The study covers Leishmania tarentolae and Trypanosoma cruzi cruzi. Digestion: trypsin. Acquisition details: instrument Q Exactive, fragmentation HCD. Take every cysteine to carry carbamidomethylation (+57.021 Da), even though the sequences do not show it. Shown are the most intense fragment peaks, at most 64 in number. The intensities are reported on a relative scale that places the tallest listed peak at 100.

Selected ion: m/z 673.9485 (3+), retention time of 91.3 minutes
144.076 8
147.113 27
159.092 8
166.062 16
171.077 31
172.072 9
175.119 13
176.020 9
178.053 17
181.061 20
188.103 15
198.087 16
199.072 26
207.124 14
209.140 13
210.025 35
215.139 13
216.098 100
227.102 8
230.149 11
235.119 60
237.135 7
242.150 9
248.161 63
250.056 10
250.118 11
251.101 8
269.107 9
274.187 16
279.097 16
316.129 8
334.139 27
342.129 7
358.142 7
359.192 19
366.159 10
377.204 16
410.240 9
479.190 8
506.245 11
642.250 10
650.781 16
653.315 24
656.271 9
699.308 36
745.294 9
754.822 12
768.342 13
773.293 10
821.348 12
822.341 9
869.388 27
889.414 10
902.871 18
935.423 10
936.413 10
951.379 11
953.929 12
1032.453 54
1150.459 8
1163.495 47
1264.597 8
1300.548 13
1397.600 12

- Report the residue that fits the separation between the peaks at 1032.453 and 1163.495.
  gap=131.042; residue=methionine (M); residue mass=131.040

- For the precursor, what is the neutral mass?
  From (m/z − 1.00728) × 3 we get 2018.824 Da.

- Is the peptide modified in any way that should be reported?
  No modification to report.

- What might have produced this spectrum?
  TNYDEPHMYTDFEETK
ID confidence: 99%
Close rivals: none

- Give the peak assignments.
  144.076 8 none
147.113 27 y_1
159.092 8 none
166.062 16 none
171.077 31 none
172.072 9 none
175.119 13 none
176.020 9 none
178.053 17 none
181.061 20 none
188.103 15 a_2
198.087 16 b_2-H2O
199.072 26 b_2-NH3
207.124 14 int. PH-CO
209.140 13 none
210.025 35 none
215.139 13 none
216.098 100 b_2
227.102 8 int. EP
230.149 11 y_2-H2O
235.119 60 int. PH
237.135 7 none
242.150 9 none
248.161 63 y_2
250.056 10 none
250.118 11 none
251.101 8 int. YD-CO
269.107 9 int. HM
274.187 16 none
279.097 16 int. YD
316.129 8 none
334.139 27 none
342.129 7 int. DEP
358.142 7 none
359.192 19 y_3-H2O
366.159 10 int. PHM
377.204 16 y_3
410.240 9 none
479.190 8 int. DEPH
506.245 11 y_4
642.250 10 none
650.781 16 y_10++
653.315 24 y_5
656.271 9 none
699.308 36 y_11++
745.294 9 int. PHMYTD
754.822 12 y_12-H2O++
768.342 13 y_6
773.293 10 none
821.348 12 y_13++
822.341 9 none
869.388 27 y_7
889.414 10 none
902.871 18 y_14++
935.423 10 none
936.413 10 none
951.379 11 y_15-NH3++
953.929 12 none
1032.453 54 y_8
1150.459 8 none
1163.495 47 y_9
1264.597 8 none
1300.548 13 y_10
1397.600 12 y_11